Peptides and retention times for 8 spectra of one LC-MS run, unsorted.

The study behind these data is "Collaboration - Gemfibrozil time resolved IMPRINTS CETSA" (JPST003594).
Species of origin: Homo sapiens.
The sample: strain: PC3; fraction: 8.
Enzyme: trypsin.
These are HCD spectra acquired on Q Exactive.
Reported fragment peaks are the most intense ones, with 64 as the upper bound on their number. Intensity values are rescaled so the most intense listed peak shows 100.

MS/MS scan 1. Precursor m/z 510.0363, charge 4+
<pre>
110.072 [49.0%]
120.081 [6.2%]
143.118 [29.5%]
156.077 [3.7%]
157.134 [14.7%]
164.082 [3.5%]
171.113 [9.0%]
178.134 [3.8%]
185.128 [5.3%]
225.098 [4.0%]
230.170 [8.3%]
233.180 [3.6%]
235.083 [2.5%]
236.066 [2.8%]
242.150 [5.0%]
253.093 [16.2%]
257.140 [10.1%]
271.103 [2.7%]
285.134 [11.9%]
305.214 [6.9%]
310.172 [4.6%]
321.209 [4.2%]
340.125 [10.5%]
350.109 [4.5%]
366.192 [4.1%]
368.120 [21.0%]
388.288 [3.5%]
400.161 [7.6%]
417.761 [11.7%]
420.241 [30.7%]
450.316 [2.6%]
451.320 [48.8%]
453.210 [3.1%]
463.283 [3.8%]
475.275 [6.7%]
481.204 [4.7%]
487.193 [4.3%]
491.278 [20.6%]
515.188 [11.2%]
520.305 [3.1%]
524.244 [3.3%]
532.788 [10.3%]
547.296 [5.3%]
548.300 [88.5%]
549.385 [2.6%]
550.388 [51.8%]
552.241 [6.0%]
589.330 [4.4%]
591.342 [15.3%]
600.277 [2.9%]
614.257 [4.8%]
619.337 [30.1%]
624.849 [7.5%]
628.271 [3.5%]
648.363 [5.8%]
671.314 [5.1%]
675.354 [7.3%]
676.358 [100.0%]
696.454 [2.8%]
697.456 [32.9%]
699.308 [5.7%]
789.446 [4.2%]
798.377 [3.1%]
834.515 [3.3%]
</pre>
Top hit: [TMTpro]-N[Deamidated]QQIARPSQEEK[TMTpro]
P(correct): 99%
Other contenders: n/a
Matched peaks: 451.320: y1+, 589.330: y7++, 624.849: y8++, 420.241: b1+, 548.300: b2+, 676.358: b3+, 789.446: b4+, 520.305: a2+, 648.363: a3+, 305.214: intact tag
Elution time: 51.9 minutes

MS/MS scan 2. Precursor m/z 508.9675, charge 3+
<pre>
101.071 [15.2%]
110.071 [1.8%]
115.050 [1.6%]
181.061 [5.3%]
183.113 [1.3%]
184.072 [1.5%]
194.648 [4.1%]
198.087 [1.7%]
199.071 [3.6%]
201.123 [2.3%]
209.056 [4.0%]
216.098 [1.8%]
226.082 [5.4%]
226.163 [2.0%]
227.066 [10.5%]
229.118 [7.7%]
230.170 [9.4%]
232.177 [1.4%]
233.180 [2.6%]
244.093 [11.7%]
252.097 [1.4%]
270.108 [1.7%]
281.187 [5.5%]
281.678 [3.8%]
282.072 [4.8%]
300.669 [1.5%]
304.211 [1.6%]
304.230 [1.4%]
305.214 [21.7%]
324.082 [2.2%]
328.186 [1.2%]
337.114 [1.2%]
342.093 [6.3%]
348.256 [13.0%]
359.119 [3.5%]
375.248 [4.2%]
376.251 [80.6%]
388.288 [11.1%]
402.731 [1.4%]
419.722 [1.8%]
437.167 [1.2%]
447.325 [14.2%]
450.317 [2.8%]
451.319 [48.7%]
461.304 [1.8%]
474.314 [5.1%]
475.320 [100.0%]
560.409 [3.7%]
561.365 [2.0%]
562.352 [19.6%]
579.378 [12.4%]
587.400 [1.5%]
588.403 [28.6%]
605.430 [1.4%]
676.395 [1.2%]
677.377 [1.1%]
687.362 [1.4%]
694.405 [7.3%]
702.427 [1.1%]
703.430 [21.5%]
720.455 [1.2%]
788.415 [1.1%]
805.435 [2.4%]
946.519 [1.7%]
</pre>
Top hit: [TMTpro]-AVLDQDQK[TMTpro]
P(correct): 99%
Other contenders: n/a
Matched peaks: 451.319: y1+, 226.163: y1++, 579.378: y2+, 694.405: y3+, 376.251: b1+, 475.320: b2+, 588.403: b3+, 703.430: b4+, 946.519: b6+, 561.365: y2-H2O+, 562.352: y2-NH3+, 281.678: y2-NH3++, 676.395: y3-H2O+, 677.377: y3-NH3+, 805.435: y4-NH3+, 402.731: y4-H2O++, 348.256: a1+, 447.325: a2+, 560.409: a3+, 201.123: int. LD-CO, 216.098: int. DQ-CO, 229.118: int. LD, 244.093: int. DQ, 328.186: int. VLD, 359.119: int. DQD, 101.071: imm(Q), 305.214: intact tag
Elution time: 40.0 minutes

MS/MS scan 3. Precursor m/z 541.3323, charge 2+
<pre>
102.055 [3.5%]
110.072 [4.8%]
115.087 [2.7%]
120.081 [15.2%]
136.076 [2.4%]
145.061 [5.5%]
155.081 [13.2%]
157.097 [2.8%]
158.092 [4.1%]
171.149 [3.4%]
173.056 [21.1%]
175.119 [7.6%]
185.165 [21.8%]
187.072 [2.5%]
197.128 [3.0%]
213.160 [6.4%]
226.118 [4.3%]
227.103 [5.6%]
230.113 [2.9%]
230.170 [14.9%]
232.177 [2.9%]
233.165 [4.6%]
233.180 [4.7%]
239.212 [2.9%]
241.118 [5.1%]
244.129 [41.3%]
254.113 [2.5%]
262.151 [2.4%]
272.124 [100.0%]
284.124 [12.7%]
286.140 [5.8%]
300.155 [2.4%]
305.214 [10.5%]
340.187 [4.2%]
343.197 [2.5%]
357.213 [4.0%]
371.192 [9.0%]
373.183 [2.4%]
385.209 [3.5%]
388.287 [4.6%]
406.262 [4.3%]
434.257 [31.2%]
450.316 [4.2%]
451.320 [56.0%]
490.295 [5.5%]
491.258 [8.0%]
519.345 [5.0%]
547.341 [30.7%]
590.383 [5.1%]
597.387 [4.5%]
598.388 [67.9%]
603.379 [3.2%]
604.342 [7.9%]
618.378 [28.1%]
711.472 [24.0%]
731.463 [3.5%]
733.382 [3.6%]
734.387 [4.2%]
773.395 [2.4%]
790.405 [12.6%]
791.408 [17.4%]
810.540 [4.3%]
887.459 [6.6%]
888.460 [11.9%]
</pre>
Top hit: DGVVLFK[TMTpro]
P(correct): 95%
Other contenders: n/a
Matched peaks: 451.320: y1+, 598.388: y2+, 711.472: y3+, 810.540: y4+, 173.056: b2+, 272.124: b3+, 371.192: b4+, 254.113: b3-H2O+, 145.061: a2+, 244.129: a3+, 343.197: a4+, 157.097: int. GV, 185.165: int. VL-CO, 213.160: int. VL, 120.081: imm(F), 305.214: intact tag
Elution time: 52.9 minutes

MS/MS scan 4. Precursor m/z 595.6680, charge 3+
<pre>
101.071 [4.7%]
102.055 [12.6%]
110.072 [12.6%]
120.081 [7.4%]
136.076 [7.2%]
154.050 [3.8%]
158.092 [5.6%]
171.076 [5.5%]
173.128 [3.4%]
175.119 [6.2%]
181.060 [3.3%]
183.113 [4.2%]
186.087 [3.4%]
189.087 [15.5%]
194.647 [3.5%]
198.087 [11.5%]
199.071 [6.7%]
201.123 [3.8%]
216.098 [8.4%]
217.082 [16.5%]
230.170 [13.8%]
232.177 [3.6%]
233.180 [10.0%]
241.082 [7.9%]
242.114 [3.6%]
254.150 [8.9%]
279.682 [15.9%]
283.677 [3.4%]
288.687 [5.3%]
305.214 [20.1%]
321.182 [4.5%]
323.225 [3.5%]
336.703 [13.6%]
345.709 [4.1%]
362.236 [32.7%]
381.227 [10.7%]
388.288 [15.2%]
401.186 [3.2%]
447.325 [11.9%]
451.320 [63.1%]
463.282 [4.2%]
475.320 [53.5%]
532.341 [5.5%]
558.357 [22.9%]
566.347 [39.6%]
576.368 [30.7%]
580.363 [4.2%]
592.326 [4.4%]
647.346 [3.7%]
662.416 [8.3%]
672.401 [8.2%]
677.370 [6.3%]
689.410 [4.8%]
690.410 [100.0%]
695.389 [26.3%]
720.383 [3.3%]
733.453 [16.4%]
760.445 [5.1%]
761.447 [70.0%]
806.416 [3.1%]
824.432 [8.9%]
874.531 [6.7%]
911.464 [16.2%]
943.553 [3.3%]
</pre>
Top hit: [TMTpro]-GITNALSEEDK[TMTpro]
P(correct): 99%
Other contenders: n/a
Matched peaks: 451.320: y1+, 566.347: y2+, 283.677: y2++, 695.389: y3+, 824.432: y4+, 911.464: y5+, 362.236: b1+, 475.320: b2+, 576.368: b3+, 690.410: b4+, 761.447: b5+, 874.531: b6+, 806.416: y4-H2O+, 558.357: b3-H2O+, 672.401: b4-H2O+, 943.553: b7-H2O+, 447.325: a2+, 662.416: a4+, 733.453: a5+, 158.092: int. NA-CO, 173.128: int. LS-CO, 183.113: int. LS-H2O, 186.087: int. NA, 189.087: int. SE-CO, 198.087: int. TN-H2O, 199.071: int. SE-H2O, 201.123: int. LS, 216.098: int. TN, 217.082: int. SE, 102.055: imm(E), 305.214: intact tag
Elution time: 46.3 minutes

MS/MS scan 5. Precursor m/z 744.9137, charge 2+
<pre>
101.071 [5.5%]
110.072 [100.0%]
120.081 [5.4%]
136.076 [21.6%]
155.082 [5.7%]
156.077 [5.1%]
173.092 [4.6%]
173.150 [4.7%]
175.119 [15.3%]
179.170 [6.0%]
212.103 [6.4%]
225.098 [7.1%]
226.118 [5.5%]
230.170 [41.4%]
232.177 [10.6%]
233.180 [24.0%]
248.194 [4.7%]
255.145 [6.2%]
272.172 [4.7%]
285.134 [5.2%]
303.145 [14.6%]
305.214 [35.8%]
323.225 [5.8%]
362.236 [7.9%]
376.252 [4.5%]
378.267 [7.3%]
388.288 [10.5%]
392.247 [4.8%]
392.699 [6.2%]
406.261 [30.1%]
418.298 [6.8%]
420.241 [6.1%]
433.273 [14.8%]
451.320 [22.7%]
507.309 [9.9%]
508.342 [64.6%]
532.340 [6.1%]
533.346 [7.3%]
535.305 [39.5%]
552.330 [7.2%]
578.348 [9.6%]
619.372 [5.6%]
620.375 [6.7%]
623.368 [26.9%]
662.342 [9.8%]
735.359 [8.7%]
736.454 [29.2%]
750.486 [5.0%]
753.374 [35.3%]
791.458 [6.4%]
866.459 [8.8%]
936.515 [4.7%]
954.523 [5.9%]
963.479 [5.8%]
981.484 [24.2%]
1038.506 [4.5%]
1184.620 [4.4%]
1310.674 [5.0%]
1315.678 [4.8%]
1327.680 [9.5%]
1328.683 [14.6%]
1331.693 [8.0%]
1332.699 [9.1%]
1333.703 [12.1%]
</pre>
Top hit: [TMTpro]-TEW[Dioxidation]LDGK[TMTpro]
P(correct): 90%
Other contenders: n/a
Matched peaks: 451.320: y1+, 508.342: y2+, 623.368: y3+, 736.454: y4+, 954.523: y5+, 406.261: b1+, 535.305: b2+, 753.374: b3+, 866.459: b4+, 981.484: b5+, 1038.506: b6+, 936.515: y5-H2O+, 735.359: b3-H2O+, 963.479: b5-H2O+, 378.267: a1+, 507.309: a2+, 305.214: intact tag
Elution time: 41.4 minutes

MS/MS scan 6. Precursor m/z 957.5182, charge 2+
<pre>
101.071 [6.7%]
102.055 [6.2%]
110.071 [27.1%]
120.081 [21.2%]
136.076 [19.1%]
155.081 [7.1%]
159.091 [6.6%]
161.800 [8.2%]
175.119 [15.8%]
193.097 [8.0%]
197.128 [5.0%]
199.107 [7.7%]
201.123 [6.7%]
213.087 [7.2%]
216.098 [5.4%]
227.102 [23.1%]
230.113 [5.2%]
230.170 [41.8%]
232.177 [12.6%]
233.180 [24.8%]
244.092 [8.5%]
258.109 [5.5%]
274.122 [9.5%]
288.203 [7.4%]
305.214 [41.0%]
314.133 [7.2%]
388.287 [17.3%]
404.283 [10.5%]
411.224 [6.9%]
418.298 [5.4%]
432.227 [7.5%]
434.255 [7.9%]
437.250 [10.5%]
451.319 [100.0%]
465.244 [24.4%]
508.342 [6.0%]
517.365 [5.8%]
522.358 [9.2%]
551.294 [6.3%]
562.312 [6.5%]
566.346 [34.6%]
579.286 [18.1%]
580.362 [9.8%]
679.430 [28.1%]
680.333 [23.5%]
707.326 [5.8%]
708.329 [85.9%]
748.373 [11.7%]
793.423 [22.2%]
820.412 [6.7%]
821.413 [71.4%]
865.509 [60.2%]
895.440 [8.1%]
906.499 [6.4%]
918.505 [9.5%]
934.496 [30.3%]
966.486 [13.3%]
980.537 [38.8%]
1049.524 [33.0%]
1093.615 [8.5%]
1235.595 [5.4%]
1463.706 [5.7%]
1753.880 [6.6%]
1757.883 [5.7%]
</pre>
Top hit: [TMTpro]-C[Carbamidomethyl]NEIIN[Deamidated]WLDK[TMTpro]
P(correct): 99%
Other contenders: n/a
Matched peaks: 451.319: y1+, 566.346: y2+, 679.430: y3+, 865.509: y4+, 980.537: y5+, 1093.615: y6+, 465.244: b1+, 579.286: b2+, 708.329: b3+, 821.413: b4+, 934.496: b5+, 1049.524: b6+, 1235.595: b7+, 1463.706: b9+, 437.250: a1+, 551.294: a2+, 680.333: a3+, 793.423: a4+, 906.499: a5+, 216.098: int. NE-CO, 244.092: int. NE, 102.055: imm(E), 159.091: imm(W), 305.214: intact tag
Elution time: 62.3 minutes

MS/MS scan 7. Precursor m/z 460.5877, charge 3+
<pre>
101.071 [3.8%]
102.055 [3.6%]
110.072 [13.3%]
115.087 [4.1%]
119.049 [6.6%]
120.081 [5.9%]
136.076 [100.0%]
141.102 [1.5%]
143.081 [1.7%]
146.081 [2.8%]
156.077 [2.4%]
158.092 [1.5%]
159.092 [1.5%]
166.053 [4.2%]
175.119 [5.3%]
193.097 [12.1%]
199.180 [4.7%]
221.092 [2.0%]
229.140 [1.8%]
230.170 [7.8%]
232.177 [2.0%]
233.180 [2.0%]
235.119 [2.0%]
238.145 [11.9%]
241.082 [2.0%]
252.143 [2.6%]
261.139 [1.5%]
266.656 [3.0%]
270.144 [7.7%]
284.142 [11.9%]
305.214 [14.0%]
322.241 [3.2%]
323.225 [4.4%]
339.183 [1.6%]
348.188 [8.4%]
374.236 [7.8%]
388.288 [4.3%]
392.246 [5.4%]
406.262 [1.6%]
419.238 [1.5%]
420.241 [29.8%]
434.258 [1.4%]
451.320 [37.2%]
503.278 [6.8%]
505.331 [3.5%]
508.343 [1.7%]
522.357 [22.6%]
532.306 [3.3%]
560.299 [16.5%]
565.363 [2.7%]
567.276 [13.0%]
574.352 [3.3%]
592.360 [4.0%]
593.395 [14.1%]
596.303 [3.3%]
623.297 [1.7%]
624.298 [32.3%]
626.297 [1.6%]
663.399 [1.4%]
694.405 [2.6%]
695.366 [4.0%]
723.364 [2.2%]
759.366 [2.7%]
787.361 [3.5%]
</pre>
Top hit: [TMTpro]-N[Deamidated]M[Oxidation]GYAAK[TMTpro]
P(correct): 99%
Other contenders: n/a
Matched peaks: 451.320: y1+, 522.357: y2+, 593.395: y3+, 420.241: b1+, 567.276: b2+, 624.298: b3+, 787.361: b4+, 505.331: y2-NH3+, 503.278: b2-CH4SO+, 560.299: b3-CH4SO+, 723.364: b4-CH4SO+, 392.246: a1+, 596.303: a3+, 759.366: a4+, 115.087: int. AA-CO, 143.081: int. AA, 193.097: int. GY-CO, 221.092: int. GY, 136.076: imm(Y), 305.214: intact tag
Elution time: 35.0 minutes

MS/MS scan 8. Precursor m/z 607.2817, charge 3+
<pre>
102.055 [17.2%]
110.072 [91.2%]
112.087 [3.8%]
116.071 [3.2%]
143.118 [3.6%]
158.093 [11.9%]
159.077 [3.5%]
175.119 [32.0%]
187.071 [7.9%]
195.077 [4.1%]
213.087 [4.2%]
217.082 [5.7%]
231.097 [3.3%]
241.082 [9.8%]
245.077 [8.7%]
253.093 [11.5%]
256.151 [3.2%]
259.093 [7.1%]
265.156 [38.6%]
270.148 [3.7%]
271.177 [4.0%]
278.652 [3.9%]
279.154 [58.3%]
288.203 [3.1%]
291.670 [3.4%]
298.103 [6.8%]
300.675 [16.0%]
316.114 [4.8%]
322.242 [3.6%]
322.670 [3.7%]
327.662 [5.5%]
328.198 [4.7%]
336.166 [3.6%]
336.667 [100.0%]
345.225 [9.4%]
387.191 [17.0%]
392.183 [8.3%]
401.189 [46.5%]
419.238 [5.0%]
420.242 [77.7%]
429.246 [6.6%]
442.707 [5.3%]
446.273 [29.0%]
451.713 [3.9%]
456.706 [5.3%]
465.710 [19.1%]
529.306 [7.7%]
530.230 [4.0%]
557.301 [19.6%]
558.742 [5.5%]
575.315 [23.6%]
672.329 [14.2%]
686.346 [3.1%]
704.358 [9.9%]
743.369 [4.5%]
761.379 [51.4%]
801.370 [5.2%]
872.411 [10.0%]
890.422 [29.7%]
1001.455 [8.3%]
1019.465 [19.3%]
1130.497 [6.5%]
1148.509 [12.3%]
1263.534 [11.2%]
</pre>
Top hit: [TMTpro]-DHN[Deamidated]EEEGEETGLR
P(correct): 99%
Other contenders: n/a
Matched peaks: 175.119: y1+, 288.203: y2+, 345.225: y3+, 446.273: y4+, 575.315: y5+, 704.358: y6+, 761.379: y7+, 890.422: y8+, 1019.465: y9+, 1148.509: y10+, 1263.534: y11+, 420.242: b1+, 557.301: b2+, 279.154: b2++, 672.329: b3+, 336.667: b3++, 801.370: b4+, 401.189: b4++, 465.710: b5++, 530.230: b6++, 558.742: b7++, 158.093: y1-NH3+, 271.177: y2-NH3+, 328.198: y3-NH3+, 429.246: y4-NH3+, 686.346: y6-H2O+, 743.369: y7-H2O+, 872.411: y8-H2O+, 1001.455: y9-H2O+, 1130.497: y10-H2O+, 270.148: b2-H2O++, 327.662: b3-H2O++, 392.183: b4-H2O++, 456.706: b5-H2O++, 529.306: a2+, 159.077: int. TG, 187.071: int. EG, 213.087: int. ET-H2O, 217.082: int. N[Deamidated]E-CO, 231.097: int. ET, 241.082: int. EE-H2O, 245.077: int. N[Deamidated]E, 253.093: int. HN[Deamidated], 259.093: int. EE, 298.103: int. EEG-H2O, 316.114: int. EEG, 102.055: imm(E), 110.072: imm(H), 112.087: imm(R-NH3)
Elution time: 26.4 minutes